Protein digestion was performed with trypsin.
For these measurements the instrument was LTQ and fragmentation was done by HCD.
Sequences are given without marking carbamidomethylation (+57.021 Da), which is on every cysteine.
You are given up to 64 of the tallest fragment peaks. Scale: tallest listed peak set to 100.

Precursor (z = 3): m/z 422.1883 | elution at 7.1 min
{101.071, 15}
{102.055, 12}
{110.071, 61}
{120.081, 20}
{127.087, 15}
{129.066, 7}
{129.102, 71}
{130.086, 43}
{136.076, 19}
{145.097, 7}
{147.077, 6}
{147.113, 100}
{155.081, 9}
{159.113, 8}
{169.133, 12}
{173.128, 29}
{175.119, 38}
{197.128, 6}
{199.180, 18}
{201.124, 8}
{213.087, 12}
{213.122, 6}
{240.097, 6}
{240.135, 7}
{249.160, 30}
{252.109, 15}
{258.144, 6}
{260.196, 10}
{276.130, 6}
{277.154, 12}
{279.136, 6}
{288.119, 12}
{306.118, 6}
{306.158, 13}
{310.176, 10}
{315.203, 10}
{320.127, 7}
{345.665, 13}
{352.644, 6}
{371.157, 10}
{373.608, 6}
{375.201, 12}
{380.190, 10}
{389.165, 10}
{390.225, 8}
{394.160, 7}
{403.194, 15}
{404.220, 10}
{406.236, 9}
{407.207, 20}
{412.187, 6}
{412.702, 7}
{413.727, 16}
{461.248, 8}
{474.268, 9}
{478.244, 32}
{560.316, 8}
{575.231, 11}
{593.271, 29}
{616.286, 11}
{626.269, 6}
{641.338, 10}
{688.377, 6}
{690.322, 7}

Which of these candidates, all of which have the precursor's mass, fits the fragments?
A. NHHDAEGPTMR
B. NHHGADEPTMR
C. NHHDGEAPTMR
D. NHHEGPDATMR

D, sequence NHHEGPDATMR.

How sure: 0.99
Interpreted peaks: y1 at 175.119, y2 at 306.158, y3 at 407.207, y4 at 478.244, y5 at 593.271, y6 at 690.322, y6^2+ at 345.665, b2 at 252.109, b3 at 389.165, b5 at 575.231, b5^2+ at 288.119, b7^2+ at 394.160, b3-H2O at 371.157, immonium E at 102.055, immonium H at 110.071